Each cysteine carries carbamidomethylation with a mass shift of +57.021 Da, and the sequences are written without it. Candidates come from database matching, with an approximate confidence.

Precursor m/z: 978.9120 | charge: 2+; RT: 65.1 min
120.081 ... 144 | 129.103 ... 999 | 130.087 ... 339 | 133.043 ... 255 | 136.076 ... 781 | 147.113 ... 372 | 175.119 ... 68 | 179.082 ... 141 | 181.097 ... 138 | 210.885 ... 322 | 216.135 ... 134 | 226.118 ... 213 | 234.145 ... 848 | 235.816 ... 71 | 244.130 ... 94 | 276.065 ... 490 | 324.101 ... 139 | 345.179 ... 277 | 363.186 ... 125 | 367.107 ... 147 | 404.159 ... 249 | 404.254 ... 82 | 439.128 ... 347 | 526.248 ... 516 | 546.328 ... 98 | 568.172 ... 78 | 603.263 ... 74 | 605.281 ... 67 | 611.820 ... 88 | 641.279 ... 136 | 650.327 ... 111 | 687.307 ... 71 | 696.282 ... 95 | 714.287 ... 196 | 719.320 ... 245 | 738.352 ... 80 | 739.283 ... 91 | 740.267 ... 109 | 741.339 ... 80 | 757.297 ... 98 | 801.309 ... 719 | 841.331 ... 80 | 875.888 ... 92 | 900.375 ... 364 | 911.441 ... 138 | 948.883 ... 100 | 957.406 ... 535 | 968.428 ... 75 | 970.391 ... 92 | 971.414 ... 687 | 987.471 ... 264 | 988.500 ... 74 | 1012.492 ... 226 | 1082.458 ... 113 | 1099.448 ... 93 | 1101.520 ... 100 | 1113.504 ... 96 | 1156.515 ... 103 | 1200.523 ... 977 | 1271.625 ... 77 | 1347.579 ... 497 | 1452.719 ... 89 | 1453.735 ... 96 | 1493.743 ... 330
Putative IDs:
1. (carb)-YCDKFTQAVCDYESK (0.90)
Modified residues: carbamylation on the N-terminus
Chemical formula: C83H121N21O30S2
Precursor mass error: +3.3 ppm
Intensity explained: 69%
Bond coverage: 12 of 14
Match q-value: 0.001
Source protein: Spore coat peptide assembly protein CotF (cotF, Q189E5)
Protein positions: 42-56
Protein's organism: Clostridioides difficile
Measured neutral mass: 1955.809 Da
Annotated peaks: 120.081 is F immonium, 129.103 is y1-H2O, 130.087 is y1-NH3, 133.043 is C(cam) immonium, 136.076 is Y immonium, 147.113 is y1, 179.082 is a1, 216.135 is y2-H2O, 234.145 is y2, 244.130 is int. DK, 276.065 is int. CD, 345.179 is y3-H2O, 363.186 is y3, 367.107 is b2, 404.159 is int. CDK, 439.128 is int. CDY, 526.248 is y4, 568.172 is int. CDYE, 641.279 is y5, 738.352 is y12++, 739.283 is b5-H2O, 740.267 is b5-NH3, 757.297 is b5, 801.309 is y6, 900.375 is y7, 970.391 is parent-NH3++, 971.414 is y8, 1082.458 is y9-NH3, 1156.515 is b9, 1200.523 is y10, 1347.579 is y11

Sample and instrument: Sample source (organism): Clostridioides difficile 630. Conditions of this sample: strain: 630; material: spores; extract: total spore proteins, urea 8 M. Enzymatic digestion was performed using trypsin. Measured on Q Exactive HF (HCD).